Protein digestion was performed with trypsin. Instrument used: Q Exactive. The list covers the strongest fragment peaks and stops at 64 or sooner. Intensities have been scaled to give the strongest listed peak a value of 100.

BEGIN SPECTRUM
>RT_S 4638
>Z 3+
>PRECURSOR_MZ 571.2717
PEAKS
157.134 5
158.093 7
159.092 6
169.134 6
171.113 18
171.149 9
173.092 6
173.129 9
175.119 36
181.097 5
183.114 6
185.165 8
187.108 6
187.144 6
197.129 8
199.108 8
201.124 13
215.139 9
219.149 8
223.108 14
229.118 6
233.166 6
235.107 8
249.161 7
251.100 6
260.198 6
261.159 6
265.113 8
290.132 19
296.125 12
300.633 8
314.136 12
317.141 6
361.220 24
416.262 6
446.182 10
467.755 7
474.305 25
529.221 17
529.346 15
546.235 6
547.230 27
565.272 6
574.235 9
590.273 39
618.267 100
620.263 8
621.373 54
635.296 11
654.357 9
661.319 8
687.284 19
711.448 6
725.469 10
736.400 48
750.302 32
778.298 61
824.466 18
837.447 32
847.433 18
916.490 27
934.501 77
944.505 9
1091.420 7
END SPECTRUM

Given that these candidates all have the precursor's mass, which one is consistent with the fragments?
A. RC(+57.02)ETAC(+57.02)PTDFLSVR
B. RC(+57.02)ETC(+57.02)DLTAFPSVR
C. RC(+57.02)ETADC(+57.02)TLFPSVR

A fits best.

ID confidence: firm, 99%
Explained peaks:
m/z 618.267: b5
m/z 934.501: y8
m/z 778.298: b6
m/z 621.373: y5
m/z 736.400: y6
m/z 590.273: a5
m/z 175.119: y1
m/z 837.447: y7
m/z 750.302: a6
m/z 547.230: b4
m/z 916.490: y8-H2O
m/z 474.305: y4
m/z 361.220: y3
m/z 171.113: int(PT-CO)
m/z 529.221: b4-H2O
m/z 201.124: int(LS)
m/z 314.136: int(PTD)
m/z 296.125: int(PTD-H2O)
m/z 446.182: b3
m/z 173.129: int(LS-CO)
m/z 265.113: b4-H2O++
m/z 199.108: int(PT)
m/z 661.319: int(PTDFLS)
m/z 300.633: b5-H2O++
m/z 467.755: y8++
m/z 158.093: y1-NH3
m/z 1091.420: b9
m/z 187.108: int(SV)
m/z 183.114: int(LS-H2O)
m/z 317.141: b2
m/z 173.092: int(TA)
m/z 261.159: int(FL)
m/z 233.166: int(FL-CO)
m/z 181.097: int(PT-H2O)